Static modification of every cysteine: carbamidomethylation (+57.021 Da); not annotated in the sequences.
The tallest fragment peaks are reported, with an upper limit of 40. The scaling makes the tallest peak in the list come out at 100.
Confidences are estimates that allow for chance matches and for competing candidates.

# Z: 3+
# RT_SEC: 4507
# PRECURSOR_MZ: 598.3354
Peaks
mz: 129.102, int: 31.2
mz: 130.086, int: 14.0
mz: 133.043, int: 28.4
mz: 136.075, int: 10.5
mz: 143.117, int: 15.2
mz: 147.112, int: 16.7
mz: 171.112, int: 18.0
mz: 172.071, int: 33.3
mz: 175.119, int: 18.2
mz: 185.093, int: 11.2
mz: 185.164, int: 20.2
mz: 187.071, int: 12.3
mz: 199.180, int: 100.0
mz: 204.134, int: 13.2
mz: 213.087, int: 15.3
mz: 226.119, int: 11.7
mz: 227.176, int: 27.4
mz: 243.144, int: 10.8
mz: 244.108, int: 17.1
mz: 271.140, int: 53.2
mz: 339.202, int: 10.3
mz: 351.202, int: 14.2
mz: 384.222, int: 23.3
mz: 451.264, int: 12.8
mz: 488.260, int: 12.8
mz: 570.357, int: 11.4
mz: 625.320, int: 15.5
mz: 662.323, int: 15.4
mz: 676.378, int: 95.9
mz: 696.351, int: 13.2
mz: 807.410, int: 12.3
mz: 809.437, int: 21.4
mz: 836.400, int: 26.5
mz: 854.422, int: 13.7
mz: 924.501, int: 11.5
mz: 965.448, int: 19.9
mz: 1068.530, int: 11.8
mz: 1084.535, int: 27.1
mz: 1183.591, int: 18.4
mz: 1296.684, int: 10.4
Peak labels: nothing assigned
Candidate: unidentified
Precursor neutral mass: 1791.984 Da

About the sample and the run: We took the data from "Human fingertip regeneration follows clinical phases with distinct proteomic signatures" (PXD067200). Organism: Homo sapiens. Enzymatic digestion was performed using trypsin. The mass spectrometer used for acquisition was Q Exactive HF.